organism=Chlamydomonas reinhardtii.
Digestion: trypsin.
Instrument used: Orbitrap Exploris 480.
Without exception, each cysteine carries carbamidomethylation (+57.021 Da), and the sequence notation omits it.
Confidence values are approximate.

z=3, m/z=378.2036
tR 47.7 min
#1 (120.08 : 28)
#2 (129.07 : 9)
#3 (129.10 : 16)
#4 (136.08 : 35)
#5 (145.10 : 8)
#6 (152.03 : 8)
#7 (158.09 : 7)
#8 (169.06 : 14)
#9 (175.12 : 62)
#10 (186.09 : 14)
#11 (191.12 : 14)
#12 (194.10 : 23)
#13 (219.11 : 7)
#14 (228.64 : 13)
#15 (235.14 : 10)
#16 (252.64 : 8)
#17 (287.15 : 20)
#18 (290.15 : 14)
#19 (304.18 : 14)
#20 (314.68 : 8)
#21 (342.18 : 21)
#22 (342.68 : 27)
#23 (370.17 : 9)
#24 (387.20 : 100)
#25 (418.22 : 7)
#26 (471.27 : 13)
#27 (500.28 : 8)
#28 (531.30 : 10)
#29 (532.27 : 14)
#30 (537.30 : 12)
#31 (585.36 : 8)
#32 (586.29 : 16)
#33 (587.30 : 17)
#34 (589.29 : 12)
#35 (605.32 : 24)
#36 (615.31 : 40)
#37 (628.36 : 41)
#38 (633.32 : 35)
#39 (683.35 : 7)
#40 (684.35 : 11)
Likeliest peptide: FRPMTLPDR
Conf.: firm
Modified residues: none; Chemical formula: C50H81N15O13S; Error: +2.7 ppm; Intensity explained: 52%; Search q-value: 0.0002; Species: Chlamydomonas reinhardtii; Precursor neutral mass: 1131.589 Da
Fragment matches: 120.08 immonium F, 158.09 y1-NH3, 175.12 y1, 194.10 y3²⁺, 287.15 b2-NH3, 290.15 y2, 304.18 b2, 370.17 y3-NH3, 387.20 y3, 500.28 y4, 532.27 b4, 605.32 a5, 615.31 b5-H2O, 633.32 b5